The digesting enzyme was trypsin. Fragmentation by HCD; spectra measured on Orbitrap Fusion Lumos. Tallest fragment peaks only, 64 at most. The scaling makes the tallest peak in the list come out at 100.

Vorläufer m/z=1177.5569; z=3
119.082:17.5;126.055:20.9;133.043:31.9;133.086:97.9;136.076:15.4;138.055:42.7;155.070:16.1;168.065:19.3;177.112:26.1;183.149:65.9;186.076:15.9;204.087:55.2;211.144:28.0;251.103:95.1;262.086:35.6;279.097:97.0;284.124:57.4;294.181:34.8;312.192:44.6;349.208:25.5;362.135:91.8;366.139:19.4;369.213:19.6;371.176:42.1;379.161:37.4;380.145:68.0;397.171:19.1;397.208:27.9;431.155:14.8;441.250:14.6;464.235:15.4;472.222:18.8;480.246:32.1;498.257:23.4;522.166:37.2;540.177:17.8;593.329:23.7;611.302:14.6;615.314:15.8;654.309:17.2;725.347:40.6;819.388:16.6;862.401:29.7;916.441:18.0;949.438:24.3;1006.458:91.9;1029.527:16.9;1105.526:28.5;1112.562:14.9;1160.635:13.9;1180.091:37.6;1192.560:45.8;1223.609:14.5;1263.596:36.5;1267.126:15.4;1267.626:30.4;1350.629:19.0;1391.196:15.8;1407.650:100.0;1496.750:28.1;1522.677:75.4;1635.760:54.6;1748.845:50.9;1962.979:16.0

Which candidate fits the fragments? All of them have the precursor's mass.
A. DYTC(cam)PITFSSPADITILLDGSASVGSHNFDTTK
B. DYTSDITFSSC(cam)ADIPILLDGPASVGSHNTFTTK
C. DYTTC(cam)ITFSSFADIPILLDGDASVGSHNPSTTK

DYTC(cam)PITFSSPADITILLDGSASVGSHNFDTTK, choice A. b and y ions that find a matching peak: 22 for A, 3 for B and 3 for C.

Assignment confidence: 0.99
Fragment ions: 133.043 immonium C(cam), 136.076 immonium Y, 183.149 int(PI-CO), 211.144 int(PI), 251.103 a2, 262.086 int(TC(cam)), 279.097 b2, 284.124 int(PAD), 294.181 int(PIT-H2O), 312.192 int(PIT), 349.208 y3, 362.135 b3-H2O, 371.176 int(C(cam)PI), 380.145 b3, 397.208 int(PADI), 464.235 y4, 472.222 int(TC(cam)PI), 498.257 int(PADIT), 522.166 b4-H2O, 540.177 b4, 611.302 y5, 725.347 y6, 862.401 y7, 949.438 y8, 1006.458 y9, 1029.527 y20-H2O 2+, 1105.526 y10, 1180.091 y23 2+, 1192.560 y11, 1223.609 y24 2+, 1263.596 y12, 1267.126 y25 2+, 1267.626 y25 2+ isotope, 1350.629 y13, 1407.650 y14, 1522.677 y15, 1635.760 y16, 1748.845 y17, 1962.979 y19